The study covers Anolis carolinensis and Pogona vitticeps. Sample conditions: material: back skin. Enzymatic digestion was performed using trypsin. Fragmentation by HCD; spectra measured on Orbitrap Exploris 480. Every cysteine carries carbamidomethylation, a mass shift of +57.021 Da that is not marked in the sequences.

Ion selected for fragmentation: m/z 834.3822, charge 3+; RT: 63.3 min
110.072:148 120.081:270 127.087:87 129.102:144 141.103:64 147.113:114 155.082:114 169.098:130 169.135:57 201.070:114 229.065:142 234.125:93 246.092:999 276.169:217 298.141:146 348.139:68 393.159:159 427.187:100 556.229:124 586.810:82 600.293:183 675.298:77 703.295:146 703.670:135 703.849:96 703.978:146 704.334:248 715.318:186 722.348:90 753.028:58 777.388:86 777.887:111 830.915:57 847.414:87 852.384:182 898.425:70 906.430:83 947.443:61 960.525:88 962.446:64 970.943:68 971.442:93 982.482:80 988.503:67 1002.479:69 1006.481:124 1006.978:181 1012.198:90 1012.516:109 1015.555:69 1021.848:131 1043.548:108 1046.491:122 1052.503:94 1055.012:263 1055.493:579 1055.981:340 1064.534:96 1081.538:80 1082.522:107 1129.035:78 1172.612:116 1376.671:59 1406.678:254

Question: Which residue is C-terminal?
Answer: Residue: lysine (K).

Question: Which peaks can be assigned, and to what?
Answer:
- y1, 147.113
- y5, 600.293
- y6, 715.318
- y7, 852.384
- y9, 1081.538
- y12, 1406.678
- y12^2, 703.849
- y13^2, 777.388
- y15^2, 906.430
- y16^2, 970.943
- y17^2, 1006.481
- b2, 246.092
- b3, 393.159
- y1-H2O, 129.102
- y16-NH3^2, 962.446
- y18-NH3^2, 1046.491
- b2-NH3, 229.065
- internal-PAE, 298.141
- internal-PAEE, 427.187
- internal-PAEEE, 556.229
- internal-PAEEEF, 703.295
- H immonium, 110.072
- F immonium, 120.081
- y13^2 M+1, 777.887
- y16^2 M+1, 971.442
- y17^2 M+1, 1006.978

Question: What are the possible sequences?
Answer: {"MNFPAEEEFPDLTKHN(deam)NHMAK": "90%", "MNFPAEEEFPDLTKHNN(deam)HMAK": "5%"}
The fragments leave the site open.

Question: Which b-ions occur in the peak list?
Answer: b2 and b3.

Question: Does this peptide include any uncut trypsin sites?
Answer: Total missed: 1 (after K14).